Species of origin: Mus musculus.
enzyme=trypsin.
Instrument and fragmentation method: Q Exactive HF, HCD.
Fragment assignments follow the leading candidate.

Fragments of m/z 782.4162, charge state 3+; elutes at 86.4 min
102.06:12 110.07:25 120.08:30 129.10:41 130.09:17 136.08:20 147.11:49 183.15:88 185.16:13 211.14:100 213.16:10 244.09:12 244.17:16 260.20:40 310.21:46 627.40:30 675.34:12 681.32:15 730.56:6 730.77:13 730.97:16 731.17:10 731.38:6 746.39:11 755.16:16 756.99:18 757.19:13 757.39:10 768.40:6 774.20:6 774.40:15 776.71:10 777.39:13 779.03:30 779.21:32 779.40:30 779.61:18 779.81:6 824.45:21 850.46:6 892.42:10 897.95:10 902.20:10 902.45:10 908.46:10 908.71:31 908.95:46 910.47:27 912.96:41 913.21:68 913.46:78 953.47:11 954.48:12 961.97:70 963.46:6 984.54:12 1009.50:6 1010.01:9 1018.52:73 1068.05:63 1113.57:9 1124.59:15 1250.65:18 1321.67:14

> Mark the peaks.
- y1 +K, 147.11
- y2 +P, 244.17
- y5 +LRN, 627.40
- y8 +EID, 984.54
- y9 +E, 1113.57
- y10 +H, 1250.65
- y11 +A, 1321.67
- y14++ +LNV, 824.45
- y16++ +GD, 910.47
- y17++ +C, 961.97
- y18++ +L, 1018.52
- y19++ +V, 1068.05
- y20++ +L, 1124.59
- b2 +PL, 211.14
- b3 +V, 310.21
- y1-H2O, 129.10
- y1-NH3, 130.09
- y17-NH3++, 953.47
- y18-H2O++, 1009.50
- y18-NH3++, 1010.01
- b9-NH3, 908.46
- a2, 183.15
- int LV-CO, 185.16
- int LV, 213.16
- imm. E, 102.06
- imm. H, 110.07

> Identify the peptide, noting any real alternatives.
PLVLCGDLNVAHEEIDLRNPK 0.99

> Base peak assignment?
m/z 211.14 is assigned as b2, that is, the first 2 residues (PL), charge 1+.

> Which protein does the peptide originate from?
DNA repair nuclease/redox regulator APEX1 (Apex1, P28352), residues 203 to 223.

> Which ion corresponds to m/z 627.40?
m/z 627.40: y5, the last 5 residues (LRNPK), charge 1+.